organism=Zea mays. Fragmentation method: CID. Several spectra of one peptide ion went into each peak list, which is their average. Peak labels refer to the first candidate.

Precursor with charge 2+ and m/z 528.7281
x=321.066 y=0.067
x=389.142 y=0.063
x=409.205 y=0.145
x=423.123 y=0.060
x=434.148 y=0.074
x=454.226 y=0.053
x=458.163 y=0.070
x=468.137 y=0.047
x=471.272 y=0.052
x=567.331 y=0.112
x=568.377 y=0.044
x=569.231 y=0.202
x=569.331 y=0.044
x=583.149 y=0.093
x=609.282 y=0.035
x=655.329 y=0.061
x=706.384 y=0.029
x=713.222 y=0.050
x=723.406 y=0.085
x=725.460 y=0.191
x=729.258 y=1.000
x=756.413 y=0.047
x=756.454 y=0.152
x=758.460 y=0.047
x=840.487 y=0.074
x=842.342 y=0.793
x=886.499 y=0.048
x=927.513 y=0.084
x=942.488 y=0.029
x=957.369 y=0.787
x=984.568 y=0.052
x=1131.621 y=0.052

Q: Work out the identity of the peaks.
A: 409.205 -> y3; 569.231 -> y4; 729.258 -> y5; 842.342 -> y6; 957.369 -> y7; 321.066 -> C[Carbamidomethyl]C[Carbamidomethyl] internal; 389.142 -> DIC[Carbamidomethyl] internal; 423.123 -> C[Carbamidomethyl]FD internal; 434.148 -> IC[Carbamidomethyl]C[Carbamidomethyl] internal; 468.137 -> C[Carbamidomethyl]C[Carbamidomethyl]F internal; 583.149 -> C[Carbamidomethyl]C[Carbamidomethyl]FD internal

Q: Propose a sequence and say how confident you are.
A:
1. VDIC[Carbamidomethyl]C[Carbamidomethyl]FDK [confident]

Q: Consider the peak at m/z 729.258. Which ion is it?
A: The annotation at m/z 729.258 is y5, which stands for the last 5 residues (CCFDK), charge 1+.

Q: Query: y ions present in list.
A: y3, y4, y5, y6 and y7.

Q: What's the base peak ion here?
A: What appears at m/z 729.258 is y5, namely the last 5 residues (CCFDK), charge 1+.